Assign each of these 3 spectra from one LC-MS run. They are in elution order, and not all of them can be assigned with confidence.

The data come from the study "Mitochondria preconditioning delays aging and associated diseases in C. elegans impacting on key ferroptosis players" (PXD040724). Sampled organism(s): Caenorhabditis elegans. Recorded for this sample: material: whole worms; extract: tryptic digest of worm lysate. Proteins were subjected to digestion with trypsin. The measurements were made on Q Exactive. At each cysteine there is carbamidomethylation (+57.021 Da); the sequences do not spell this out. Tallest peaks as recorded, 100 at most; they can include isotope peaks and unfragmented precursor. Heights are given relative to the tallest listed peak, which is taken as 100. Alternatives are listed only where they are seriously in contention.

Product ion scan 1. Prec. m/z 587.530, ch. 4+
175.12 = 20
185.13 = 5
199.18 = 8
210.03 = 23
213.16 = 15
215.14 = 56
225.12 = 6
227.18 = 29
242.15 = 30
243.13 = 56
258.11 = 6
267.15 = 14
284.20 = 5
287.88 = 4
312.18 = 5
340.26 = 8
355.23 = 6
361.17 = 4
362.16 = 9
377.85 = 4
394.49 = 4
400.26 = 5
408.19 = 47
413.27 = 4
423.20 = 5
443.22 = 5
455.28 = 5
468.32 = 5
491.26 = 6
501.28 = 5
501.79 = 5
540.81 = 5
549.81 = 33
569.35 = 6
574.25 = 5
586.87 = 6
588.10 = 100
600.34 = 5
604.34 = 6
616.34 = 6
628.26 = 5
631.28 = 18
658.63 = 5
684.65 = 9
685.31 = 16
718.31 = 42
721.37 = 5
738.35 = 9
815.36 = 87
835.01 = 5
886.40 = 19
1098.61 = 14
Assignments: y1 at 175.12, y2 at 312.18, y3 at 443.22, y5 at 631.28, y6 at 718.31, y7 at 815.36, y7(2+) at 408.19, y8 at 886.40, b2 at 243.13, b2-18 at 225.12, a2 at 215.14, internal-IQ at 242.15, internal-QE at 258.11
Peptide: LEIQEYKSPNEEAPSGMMHR with an M+1 precursor [0.85]; else something unlisted [0.15]
Neutral mass: 2346.091 Da (M+1 peak)

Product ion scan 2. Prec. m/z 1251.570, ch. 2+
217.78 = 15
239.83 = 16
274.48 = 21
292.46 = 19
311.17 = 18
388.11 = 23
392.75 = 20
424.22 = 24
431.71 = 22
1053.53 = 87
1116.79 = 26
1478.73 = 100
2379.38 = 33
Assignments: y3 at 424.22, y9 at 1053.53, y13 at 1478.73, internal-PNV at 311.17
Peptide: FMADAESVGDPNVDPNALSFYNK with an M+1 precursor [0.60]; else something unlisted [0.40]
Neutral mass: 2501.125 Da (M+1 peak)

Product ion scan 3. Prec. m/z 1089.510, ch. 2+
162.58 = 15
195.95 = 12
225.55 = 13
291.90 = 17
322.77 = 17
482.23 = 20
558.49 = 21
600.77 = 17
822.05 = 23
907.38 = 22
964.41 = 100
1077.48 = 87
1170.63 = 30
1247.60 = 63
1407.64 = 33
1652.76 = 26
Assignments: y8 at 907.38, y9 at 964.41, y10 at 1077.48, y12 at 1247.60, y13 at 1407.64
Peptide: NGVEQELCGILGGSEGDWTR with an M+1 precursor [0.65]; else N(deam)GVEQELCGILGGSEGDWTR [0.20]
Deamidation and a 13C precursor both add about 1 Da.
Neutral mass: 2177.005 Da (M+1 peak)